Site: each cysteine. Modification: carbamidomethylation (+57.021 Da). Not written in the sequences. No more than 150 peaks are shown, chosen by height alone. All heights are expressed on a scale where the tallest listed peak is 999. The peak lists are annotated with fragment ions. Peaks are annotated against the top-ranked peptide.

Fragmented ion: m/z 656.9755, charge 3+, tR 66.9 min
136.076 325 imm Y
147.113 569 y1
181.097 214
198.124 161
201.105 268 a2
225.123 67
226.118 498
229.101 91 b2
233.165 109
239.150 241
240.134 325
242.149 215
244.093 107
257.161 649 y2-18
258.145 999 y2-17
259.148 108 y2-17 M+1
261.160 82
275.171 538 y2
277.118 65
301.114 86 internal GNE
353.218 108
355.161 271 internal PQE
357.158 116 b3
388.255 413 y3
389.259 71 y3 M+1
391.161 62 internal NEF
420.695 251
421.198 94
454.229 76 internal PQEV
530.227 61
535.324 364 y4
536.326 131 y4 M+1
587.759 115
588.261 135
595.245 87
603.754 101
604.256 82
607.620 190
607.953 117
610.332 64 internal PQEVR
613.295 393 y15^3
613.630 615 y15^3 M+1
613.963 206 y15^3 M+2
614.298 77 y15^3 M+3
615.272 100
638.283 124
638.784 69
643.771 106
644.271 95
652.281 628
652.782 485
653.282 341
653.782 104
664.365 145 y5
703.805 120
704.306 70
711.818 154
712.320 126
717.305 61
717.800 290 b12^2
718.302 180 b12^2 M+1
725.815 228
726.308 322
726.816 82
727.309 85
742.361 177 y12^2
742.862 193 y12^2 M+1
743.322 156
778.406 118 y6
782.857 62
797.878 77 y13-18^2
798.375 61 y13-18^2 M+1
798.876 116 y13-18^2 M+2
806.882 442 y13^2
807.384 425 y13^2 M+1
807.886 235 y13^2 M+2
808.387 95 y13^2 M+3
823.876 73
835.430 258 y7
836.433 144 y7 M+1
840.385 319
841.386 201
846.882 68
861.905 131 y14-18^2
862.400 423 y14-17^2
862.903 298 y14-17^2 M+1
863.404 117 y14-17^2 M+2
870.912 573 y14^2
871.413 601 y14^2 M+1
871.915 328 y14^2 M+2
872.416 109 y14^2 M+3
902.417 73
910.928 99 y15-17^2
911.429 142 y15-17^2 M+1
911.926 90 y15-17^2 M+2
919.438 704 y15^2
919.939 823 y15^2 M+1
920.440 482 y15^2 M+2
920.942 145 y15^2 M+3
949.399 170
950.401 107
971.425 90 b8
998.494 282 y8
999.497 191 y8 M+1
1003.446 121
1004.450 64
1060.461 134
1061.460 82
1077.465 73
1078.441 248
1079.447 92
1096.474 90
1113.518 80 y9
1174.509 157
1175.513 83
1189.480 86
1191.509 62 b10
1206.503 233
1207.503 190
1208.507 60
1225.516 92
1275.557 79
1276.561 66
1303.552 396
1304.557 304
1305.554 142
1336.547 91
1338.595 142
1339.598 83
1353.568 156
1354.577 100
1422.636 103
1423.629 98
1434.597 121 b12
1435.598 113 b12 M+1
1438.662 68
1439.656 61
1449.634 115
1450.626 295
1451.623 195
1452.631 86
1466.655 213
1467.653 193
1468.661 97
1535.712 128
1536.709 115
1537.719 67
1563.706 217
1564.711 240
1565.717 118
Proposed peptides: {"MPQEVRDDYGNEFLQK": "99%"}
Modifications: none; Formula: C85H129N23O29S; Calculated mass: 1967.9047 Da; Matched intensity: 53%; Backbone bonds with an ion: 13 of 15; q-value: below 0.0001; Protein match: Retinol dehydrogenase 3 (LOC127378845, A0A8C4HDH0); Protein positions: 230-245; Observed mass: 1967.905 Da

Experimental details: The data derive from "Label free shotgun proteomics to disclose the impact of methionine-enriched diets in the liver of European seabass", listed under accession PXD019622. In terms of species, the sample is from Dicentrarchus labrax. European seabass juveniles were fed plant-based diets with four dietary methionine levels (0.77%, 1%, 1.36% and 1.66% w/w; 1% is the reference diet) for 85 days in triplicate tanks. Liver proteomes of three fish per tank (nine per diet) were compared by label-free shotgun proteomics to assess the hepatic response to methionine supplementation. Recorded for this sample: material: liver; time: 85 days of feeding. For digestion, trypsin was used. Source instrument: Q Exactive.